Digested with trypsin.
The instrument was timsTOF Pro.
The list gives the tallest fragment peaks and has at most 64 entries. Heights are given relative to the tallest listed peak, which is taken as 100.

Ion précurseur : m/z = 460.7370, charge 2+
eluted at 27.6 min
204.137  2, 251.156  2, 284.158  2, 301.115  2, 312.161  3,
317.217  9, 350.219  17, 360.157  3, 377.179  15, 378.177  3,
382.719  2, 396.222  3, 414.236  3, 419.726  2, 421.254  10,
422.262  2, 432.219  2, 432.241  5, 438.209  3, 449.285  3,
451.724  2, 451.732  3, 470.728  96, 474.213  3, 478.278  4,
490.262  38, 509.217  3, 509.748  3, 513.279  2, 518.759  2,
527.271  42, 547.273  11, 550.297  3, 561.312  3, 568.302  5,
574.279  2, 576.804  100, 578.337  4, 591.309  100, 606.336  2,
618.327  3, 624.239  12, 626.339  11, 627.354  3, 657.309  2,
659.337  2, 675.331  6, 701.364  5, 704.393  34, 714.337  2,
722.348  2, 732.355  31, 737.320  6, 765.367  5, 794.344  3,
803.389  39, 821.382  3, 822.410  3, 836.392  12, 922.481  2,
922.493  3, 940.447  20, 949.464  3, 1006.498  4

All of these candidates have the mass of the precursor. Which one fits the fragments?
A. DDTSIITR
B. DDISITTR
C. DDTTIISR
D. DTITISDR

Candidate D.

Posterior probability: 98%
Matched peaks: 312.161: b3-H2O, 360.157: y3-NH3, 377.179: y3, 451.732: precursor-H2O^2, 490.262: y4, 574.279: y5-NH3, 591.309: y5, 704.393: y6